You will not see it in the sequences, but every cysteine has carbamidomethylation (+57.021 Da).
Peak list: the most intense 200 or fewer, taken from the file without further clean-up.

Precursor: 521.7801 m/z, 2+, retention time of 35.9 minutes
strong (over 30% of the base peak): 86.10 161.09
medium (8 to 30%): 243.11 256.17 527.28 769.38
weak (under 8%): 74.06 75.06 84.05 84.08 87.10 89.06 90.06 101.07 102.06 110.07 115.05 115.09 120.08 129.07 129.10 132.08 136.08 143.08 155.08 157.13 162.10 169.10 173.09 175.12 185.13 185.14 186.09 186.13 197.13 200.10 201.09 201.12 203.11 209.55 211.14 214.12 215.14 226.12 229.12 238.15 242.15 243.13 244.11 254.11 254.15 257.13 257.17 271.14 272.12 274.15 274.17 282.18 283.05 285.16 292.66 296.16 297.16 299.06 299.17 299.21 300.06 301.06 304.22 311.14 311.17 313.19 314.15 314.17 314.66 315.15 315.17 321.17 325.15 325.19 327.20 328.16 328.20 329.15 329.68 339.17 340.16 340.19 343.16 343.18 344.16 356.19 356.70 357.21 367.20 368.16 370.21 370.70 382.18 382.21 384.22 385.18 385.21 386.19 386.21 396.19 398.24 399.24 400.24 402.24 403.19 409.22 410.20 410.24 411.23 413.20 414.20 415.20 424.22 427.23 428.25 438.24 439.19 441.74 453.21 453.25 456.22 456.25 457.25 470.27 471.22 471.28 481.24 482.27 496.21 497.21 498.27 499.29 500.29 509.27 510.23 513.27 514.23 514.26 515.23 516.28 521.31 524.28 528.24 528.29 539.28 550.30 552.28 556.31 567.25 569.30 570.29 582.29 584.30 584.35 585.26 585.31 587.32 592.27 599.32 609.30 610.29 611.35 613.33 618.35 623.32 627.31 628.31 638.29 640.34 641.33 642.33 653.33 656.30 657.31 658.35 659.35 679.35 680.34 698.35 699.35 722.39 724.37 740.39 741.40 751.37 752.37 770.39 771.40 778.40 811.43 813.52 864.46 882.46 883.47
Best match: AAIEAAGGQIAA
Certainty: very strong, 99%
Other possibilities: none
PTMs: none
Calculated monoisotopic mass: 1041.5455 Da
Backbone bonds with an ion: 10 of 11
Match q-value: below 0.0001
Protein: Large ribosomal subunit protein uL15 (rplO, Q0K638)
Precursor neutral mass: 1041.546 Da
Stretches of unproven order: none
Peak annotations:
84.05 → imm(E-H2O)
86.10 → imm(L/I)
87.10 → imm(L/I) isotope
90.06 → y1
101.07 → imm(Q)
102.06 → imm(E)
115.05 → internal GG
115.09 → a2
129.07 → internal AG
143.08 → b2
157.13 → internal AI-CO
161.09 → y2
162.10 → y2 isotope
173.09 → internal EA-CO
185.13 → internal AI
186.09 → internal GQ
186.13 → internal AI isotope
200.10 → internal AAG
201.09 → internal EA
215.14 → internal IE-CO
238.15 → b3-H2O
242.15 → internal QI
243.11 → internal GGQ
243.13 → internal IE
244.11 → internal GGQ isotope
254.11 → internal EAA-H2O
256.17 → b3
257.13 → internal AAGG
257.17 → b3 isotope
272.12 → internal EAA
274.17 → y3
296.16 → internal AIE-H2O
299.17 → internal GQI
313.19 → internal QIA
314.15 → internal AGGQ
314.17 → internal AIE
315.15 → internal AGGQ isotope
315.17 → internal AIE isotope
329.15 → internal EAAG
356.19 → internal GGQI
357.21 → a4
367.20 → b4-H2O
370.21 → internal GQIA
384.22 → y4-H2O
385.21 → b4
386.21 → b4 isotope
402.24 → y4
428.25 → a5
438.24 → b5-H2O
456.25 → b5
457.25 → b5 isotope
499.29 → a6
500.29 → a6 isotope
509.27 → b6-H2O
513.27 → precursor-NH3++
516.28 → y6
527.28 → b6
528.29 → b6 isotope
556.31 → a7
570.29 → y7-NH3
584.30 → b7
585.31 → b7 isotope
587.32 → y7
613.33 → a8
623.32 → b8-H2O
641.33 → b8
642.33 → b8 isotope
658.35 → y8
659.35 → y8 isotope
751.37 → b9-H2O
769.38 → b9
770.39 → b9 isotope
864.46 → b10-H2O
882.46 → b10
883.47 → b10 isotope

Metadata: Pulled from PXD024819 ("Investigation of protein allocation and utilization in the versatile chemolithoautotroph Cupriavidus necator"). The origin of the sample is Cupriavidus necator H16. Sample details: strain: H16 (DSM 428); genome: GCA_000009285.2; material: whole cells; setting: chemostat steady state; medium: minimal medium, ammonium limitation (fructose carbon source); dilution rate: 0.25 per hour. The enzyme used for digestion was trypsin. Instrument used: Q Exactive HF. Fragmentation used: HCD.